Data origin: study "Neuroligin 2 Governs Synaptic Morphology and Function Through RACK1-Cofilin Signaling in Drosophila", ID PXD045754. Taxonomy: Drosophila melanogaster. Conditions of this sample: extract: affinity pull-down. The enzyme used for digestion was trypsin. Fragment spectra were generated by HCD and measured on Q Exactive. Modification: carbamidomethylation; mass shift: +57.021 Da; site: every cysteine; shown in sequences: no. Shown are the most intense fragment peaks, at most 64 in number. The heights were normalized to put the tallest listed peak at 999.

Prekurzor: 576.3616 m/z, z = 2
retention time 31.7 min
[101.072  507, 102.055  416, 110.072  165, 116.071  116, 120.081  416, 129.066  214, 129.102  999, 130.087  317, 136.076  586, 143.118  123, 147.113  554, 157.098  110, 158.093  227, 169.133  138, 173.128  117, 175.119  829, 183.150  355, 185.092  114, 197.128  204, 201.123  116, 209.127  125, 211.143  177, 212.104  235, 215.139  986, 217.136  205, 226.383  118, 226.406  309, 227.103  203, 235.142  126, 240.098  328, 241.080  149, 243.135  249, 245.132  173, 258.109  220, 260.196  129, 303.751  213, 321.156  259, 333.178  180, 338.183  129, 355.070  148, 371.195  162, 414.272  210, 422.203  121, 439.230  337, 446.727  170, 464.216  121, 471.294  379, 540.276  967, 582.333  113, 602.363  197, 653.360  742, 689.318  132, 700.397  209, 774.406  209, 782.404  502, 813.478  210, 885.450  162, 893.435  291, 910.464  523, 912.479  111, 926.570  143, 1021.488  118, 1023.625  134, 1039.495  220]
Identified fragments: y1-H2O+ 129.102; y1+ 147.113; immonium Q 101.072; y5+ 471.294; y1-NH3+ 130.087; y4+ 414.272; y8+ 813.478; y7+ 700.397; y9+ 926.570; y10+ 1023.625; y2+ 260.196; b2-NH3+ 209.127; y6-NH3+ 582.333
Likeliest peptide: KPILTQGPGLK (probable)
Modified residues: none
Formula: C53H94N14O14
Mass error: +1.1 ppm
Protein match: Protein Obscurin (Obsc, A8DYP0)
Protein's organism: Drosophila melanogaster
Observed mass: 1150.709 Da